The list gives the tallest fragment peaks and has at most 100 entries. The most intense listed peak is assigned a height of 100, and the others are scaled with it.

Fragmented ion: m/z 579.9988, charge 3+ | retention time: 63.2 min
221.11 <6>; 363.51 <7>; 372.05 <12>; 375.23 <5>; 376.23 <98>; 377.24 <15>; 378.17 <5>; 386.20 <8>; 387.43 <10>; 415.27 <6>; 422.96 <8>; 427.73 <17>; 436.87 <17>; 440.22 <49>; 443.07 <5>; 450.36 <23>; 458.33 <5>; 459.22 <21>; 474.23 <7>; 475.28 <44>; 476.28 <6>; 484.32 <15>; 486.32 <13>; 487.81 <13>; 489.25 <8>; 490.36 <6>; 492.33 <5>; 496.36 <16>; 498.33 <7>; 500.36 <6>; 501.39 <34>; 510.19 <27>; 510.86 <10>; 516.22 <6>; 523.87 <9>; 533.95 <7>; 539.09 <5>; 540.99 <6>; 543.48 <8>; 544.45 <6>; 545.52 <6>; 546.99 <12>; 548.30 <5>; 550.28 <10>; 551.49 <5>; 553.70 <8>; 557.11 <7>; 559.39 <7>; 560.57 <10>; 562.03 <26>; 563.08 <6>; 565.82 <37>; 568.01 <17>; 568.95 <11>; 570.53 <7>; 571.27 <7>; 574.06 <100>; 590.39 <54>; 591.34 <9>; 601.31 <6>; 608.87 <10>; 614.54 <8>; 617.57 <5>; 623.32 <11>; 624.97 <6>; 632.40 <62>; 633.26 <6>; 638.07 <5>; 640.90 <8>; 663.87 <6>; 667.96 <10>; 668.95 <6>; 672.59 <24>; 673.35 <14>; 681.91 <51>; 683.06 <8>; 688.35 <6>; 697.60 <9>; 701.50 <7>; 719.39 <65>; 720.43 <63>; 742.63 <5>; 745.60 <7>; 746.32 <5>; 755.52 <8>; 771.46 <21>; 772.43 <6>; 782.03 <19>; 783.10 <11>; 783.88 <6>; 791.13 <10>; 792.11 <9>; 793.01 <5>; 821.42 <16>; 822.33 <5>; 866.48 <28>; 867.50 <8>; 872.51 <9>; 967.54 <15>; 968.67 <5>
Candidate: AGK(tmt)GEVTFEDVK(tmt), probability 99%
Modified residues: a TMT 6/10/11-plex tag on K3 and a TMT 6/10/11-plex tag on K12
Precursor error: +1.8 ppm
Bonds covered: 9 of 11
Source protein: Electrogenic aspartate/glutamate antiporter SLC25A13, mitochondrial (SLC25A13, Q9UJS0)
Species: Homo sapiens
Matched peaks: [(376.23, "y_1"), (377.24, "y_1 isotope"), (386.20, "b_6(2+)"), (427.73, "b_7-H2O(2+)"), (436.87, "b_7(2+)"), (475.28, "y_2"), (476.28, "y_2 isotope"), (484.32, "y_6(2+)"), (486.32, "b_3"), (501.39, "b_8-H2O(2+)"), (510.19, "b_8(2+)"), (533.95, "y_7(2+)"), (543.48, "b_4"), (565.82, "b_9-H2O(2+)"), (574.06, "parent-H2O(3+)"), (590.39, "y_3"), (591.34, "y_3 isotope"), (623.32, "b_10-H2O(2+)"), (632.40, "b_10(2+)"), (681.91, "b_11(2+)"), (719.39, "y_4"), (771.46, "b_6"), (772.43, "b_6 isotope"), (866.48, "y_5"), (867.50, "y_5 isotope"), (872.51, "b_7"), (967.54, "y_6"), (968.67, "y_6 isotope")]

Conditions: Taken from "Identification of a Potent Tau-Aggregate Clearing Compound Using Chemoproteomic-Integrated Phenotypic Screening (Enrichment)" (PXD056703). Source species: Homo sapiens. Sample conditions: strain: SH-SY5Y; material: cell lysate; extract: streptavidin enrichment of probe-labelled proteins. Proteins were cut into peptides with trypsin. Run on Orbitrap Fusion Lumos, fragmented with CID. Fragment masses are of low resolution, good to about 0.5 m/z.